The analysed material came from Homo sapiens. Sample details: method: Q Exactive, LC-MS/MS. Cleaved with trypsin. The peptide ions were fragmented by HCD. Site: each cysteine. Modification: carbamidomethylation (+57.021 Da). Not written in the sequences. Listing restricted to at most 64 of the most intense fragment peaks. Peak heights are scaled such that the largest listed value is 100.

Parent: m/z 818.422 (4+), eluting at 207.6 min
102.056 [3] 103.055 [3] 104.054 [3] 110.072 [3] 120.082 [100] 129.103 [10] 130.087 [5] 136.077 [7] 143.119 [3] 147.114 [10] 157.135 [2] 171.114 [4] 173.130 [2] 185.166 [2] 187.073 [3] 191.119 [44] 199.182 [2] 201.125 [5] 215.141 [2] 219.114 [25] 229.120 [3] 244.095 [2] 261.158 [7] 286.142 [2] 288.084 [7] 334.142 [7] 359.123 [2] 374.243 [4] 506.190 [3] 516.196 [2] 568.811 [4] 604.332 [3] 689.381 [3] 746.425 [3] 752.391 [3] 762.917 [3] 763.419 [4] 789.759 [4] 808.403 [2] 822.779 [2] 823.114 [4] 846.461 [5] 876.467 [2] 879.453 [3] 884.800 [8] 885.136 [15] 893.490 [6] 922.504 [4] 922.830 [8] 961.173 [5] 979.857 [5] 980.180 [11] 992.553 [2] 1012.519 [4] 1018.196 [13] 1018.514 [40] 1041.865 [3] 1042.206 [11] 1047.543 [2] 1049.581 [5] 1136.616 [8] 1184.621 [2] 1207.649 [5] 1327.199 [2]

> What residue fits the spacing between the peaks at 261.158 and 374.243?
The spacing comes out at 113.085. That corresponds to leucine or isoleucine (L/I), residue mass 113.084.

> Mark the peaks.
y1 +K	147.114
y2 +N	261.158
y3 +I	374.243
y6 +TRD	746.425
y7 +F	893.490
y8 +V	992.553
y9 +G	1049.581
y10 +S	1136.616
y10^2	568.811
y11 +A	1207.649
y11^2	604.332
y13^2 +GL	689.381
y14^2 +F	762.917
y22^3	789.759
y23^3 +V	822.779
y24^3 +A	846.461
y25^3 +D	884.800
y26^3 +L	922.504
y28^3 +GD	979.857
y29^3 +D	1018.196
y30^3 +A	1041.865
b2 +FA	219.114
b3 +D	334.142
b5 +GD	506.190
y1-18	129.103
y1-17	130.087
y7-17	876.467
a2	191.119
internal AV-28	143.119
internal AV	171.114
internal LS-28	173.130
internal AD	187.073
internal LS	201.125
internal DL	229.120
internal ADG	244.095
internal GDL	286.142
internal DGD	288.084
internal ADGD	359.123
imm E	102.056
imm F	120.082
y14^2 13C	763.419
y23^3 13C	823.114
y25^3 13C	885.136
y26^3 13C	922.830

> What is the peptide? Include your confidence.
FADGDLDAVLSRANATEFGLASGVFTRDINK 99%

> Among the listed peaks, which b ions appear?
b2, b3 and b5.

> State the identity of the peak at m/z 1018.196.
What appears at m/z 1018.196 is y29^3, namely the last 29 residues (DGDLDAVLSRANATEFGLASGVFTRDINK), charge 3+.

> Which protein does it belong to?
Cytosolic 10-formyltetrahydrofolate dehydrogenase (ALDH1L1, O75891), residues 815 to 845.

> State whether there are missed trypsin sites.
2 missed, following R12 and R27.